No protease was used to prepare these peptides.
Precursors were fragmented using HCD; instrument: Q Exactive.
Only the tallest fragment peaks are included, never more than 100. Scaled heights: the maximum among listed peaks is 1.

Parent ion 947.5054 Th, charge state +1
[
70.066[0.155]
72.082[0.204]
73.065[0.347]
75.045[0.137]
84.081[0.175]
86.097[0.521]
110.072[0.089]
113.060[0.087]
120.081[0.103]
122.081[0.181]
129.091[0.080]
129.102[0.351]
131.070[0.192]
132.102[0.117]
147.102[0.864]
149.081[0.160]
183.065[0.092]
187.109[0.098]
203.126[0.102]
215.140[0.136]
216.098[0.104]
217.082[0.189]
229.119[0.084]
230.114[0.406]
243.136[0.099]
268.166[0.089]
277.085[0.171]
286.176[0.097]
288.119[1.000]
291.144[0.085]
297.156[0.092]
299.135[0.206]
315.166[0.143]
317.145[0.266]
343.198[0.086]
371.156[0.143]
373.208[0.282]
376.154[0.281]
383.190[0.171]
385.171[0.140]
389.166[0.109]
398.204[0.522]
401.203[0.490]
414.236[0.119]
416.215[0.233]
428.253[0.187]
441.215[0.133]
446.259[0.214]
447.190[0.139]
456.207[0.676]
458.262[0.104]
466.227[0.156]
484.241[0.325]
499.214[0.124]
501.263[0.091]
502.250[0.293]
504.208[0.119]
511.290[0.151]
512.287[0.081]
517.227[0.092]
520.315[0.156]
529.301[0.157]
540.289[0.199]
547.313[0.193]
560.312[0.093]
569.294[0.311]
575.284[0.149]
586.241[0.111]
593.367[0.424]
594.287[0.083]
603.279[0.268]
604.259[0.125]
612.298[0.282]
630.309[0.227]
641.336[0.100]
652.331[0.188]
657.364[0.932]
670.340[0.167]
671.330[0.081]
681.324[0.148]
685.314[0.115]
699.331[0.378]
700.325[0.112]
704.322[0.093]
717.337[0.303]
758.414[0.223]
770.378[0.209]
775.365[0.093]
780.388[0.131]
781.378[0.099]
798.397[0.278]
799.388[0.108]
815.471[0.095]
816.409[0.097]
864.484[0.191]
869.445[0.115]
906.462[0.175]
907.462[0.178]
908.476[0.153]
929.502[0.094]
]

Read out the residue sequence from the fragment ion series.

With a charge of 1+, the precursor at m/z 947.5054 amounts to 946.498 Da as a neutral molecule.

y ladder as read from the C-terminus, with water plus a proton (19.018) as the base:
y1 132.102: +113.084 = L/I
y? 446.259: +314.157 = perhaps K + W, or Q + W (order unknown)
y? 547.313: +101.054 = T
Gap from the last y ion to MH+: 400.19 = a stretch of undetermined residues

Take a proton (1.007) as the start and read the b series from the N-terminus:
b2 217.082: +216.075 = perhaps C + L/I, or D + T, or E + S (order unknown)
b3 288.119: +71.037 = A
b4 401.203: +113.084 = L/I
b5 502.250: +101.047 = T
b6 630.309: +128.059 = Q
b7 717.337: +87.028 = S
b8 816.409: +99.072 = V
From the last b ion to the whole peptide (MH+, less water): 113.09 = L/I

These singly charged ions give only part of the sequence: [216.075]ALTQSVL. Leu and Ile weigh the same, so both are written L.

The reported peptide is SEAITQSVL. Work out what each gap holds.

The gap of 216.075 is SE, calculated 216.075.
Total: 946.497 Da calculated, 946.498 Da from the precursor.

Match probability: 0.99
Peaks accounted for:
- immonium V, 72.082
- immonium L/I, 86.097
- y1, 132.102
- b2, 217.082
- int(AIT-H2O), 268.166
- int(AIT), 286.176
- b3, 288.119
- int(QSV-H2O), 297.156
- int(TQS-H2O), 299.135
- int(QSV), 315.166
- int(TQS), 317.145
- int(ITQ), 343.198
- a4, 373.208
- b4-H2O, 383.190
- b4, 401.203
- int(AITQ), 414.236
- int(TQSV), 416.215
- y4-H2O, 428.253
- y4, 446.259
- b5-H2O, 484.241
- b5, 502.250
- y5-H2O, 529.301
- y5, 547.313
- b6-H2O, 612.298
- b6, 630.309
- b7-H2O, 699.331
- b7, 717.337
- b8-H2O, 798.397
- b8-NH3, 799.388
- b8, 816.409
- precursor-H2O, 929.502